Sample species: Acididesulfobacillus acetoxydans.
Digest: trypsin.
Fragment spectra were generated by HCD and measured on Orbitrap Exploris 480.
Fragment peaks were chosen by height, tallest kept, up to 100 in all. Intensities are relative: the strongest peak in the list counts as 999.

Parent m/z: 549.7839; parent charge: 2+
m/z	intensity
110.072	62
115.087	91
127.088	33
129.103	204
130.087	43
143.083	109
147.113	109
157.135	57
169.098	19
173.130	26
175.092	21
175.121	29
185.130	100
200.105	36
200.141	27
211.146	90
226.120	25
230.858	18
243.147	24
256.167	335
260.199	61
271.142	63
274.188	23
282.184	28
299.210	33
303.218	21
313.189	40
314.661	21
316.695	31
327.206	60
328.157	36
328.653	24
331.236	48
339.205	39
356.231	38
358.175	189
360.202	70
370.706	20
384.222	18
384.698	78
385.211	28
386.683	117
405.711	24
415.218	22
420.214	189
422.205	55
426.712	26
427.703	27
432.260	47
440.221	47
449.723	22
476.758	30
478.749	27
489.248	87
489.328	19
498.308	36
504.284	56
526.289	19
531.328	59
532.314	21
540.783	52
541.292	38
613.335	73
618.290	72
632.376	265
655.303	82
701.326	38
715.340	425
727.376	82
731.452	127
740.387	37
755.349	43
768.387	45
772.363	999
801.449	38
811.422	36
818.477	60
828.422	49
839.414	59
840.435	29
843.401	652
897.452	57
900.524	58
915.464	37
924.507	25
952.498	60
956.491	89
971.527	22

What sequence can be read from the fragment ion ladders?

A precursor at m/z 549.7839 with charge 2+ means a neutral mass of 1097.553 Da.

The y ions, taken from the C-terminus, build up from water plus a proton (19.018):
y ion 360.202: +341.184 = a gap of unknown composition
y ion 489.248: +129.046 = E
y ion 618.290: +129.042 = E
y ion 715.340: +97.050 = P
y ion 772.363: +57.023 = G
y ion 843.401: +71.038 = A
y ion 956.491: +113.090 = L/I
Spacing between the final y ion and MH+: 142.07 = a gap consistent with A + A

For the b series, read from the N-terminus and start from a proton (1.007):
b2 143.083: +142.076 = a gap consistent with A + A
b3 256.167: +113.084 = L/I
b4 327.206: +71.039 = A
b5 384.222: +57.016 = G

Putting the steps together: (142.076 Da)LAGPEE(341.184 Da). This is not a full sequence. Read L as L or I.

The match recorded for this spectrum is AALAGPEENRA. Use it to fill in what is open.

- AA: calculated 142.074, observed 142.076
- NRA: calculated 341.181, observed 341.184
Peptide mass: 1097.547 Da (calculated).

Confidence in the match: almost certain
Annotated peaks:
115.087  a2+
143.083  b2+
157.135  int. AL-CO
185.130  int. AL
226.120  int. AGP
256.167  b3+
299.210  a4+
313.189  int. ALAG
327.206  b4+
339.205  int. LAGP
356.231  a5+
358.175  y6++
360.202  y3+
384.222  b5+
386.683  y7++
422.205  y8++
478.749  y9++
489.248  y4+
540.783  p-H2O++
618.290  y5+
715.340  y6+
755.349  y7-NH3+
772.363  y7+
843.401  y8+
956.491  y9+